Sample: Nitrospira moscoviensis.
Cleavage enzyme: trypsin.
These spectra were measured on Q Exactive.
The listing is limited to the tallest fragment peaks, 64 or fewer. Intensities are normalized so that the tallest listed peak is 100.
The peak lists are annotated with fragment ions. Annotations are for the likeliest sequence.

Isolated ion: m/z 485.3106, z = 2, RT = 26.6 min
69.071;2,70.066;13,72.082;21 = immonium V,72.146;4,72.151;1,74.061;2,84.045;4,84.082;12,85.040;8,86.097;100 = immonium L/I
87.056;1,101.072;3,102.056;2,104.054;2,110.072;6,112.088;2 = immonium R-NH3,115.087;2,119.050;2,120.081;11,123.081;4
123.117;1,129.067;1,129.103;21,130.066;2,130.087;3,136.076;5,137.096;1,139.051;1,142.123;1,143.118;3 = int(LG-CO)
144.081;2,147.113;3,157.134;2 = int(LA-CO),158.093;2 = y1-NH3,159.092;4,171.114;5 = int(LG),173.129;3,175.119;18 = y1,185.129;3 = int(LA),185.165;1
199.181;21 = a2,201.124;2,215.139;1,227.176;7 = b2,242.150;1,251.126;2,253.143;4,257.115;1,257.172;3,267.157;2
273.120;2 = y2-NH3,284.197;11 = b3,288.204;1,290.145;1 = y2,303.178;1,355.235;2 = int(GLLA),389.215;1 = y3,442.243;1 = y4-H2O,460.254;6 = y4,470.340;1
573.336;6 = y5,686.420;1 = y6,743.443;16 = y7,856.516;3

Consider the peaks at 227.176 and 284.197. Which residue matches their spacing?
Spacing 57.021 -> glycine (G), residue mass 57.021.

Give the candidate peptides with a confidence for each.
{"ILGLLAVDR": "99%"}